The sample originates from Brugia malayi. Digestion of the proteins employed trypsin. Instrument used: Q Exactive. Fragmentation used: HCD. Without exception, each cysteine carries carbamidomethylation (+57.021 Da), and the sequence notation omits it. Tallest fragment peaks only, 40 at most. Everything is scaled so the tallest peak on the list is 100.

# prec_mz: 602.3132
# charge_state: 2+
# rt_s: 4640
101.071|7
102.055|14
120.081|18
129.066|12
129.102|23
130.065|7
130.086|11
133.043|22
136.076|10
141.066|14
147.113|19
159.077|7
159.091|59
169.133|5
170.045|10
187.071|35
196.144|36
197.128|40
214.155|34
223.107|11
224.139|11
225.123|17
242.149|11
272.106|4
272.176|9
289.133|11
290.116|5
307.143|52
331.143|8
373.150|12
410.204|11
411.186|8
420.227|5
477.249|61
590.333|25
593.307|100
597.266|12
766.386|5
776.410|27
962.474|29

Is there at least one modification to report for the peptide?
No modification to report.

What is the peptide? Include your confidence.
* QLGEWIGLCK	confident

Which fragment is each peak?
a1 (101.071); Imm-E (102.055); y1-H2O (129.102); y1-NH3 (130.086); Imm-C(cam) (133.043); y1 (147.113); int. GE-CO (159.077); Imm-W (159.091); int. GE (187.071); a2 (214.155); b2-H2O (224.139); b2-NH3 (225.123); b2 (242.149); y2-H2O (289.133); y2-NH3 (290.116); y2 (307.143); int. GLC (331.143); int. GEW (373.150); b4-H2O (410.204); b4-NH3 (411.186); y3 (420.227); y4 (477.249); y5 (590.333); p-H2O++ (593.307); b5-NH3 (597.266); b7-H2O (766.386); y6 (776.410); y8 (962.474)

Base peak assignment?
The annotation at m/z 593.307 is p-H2O++, which stands for the whole peptide after loss of water.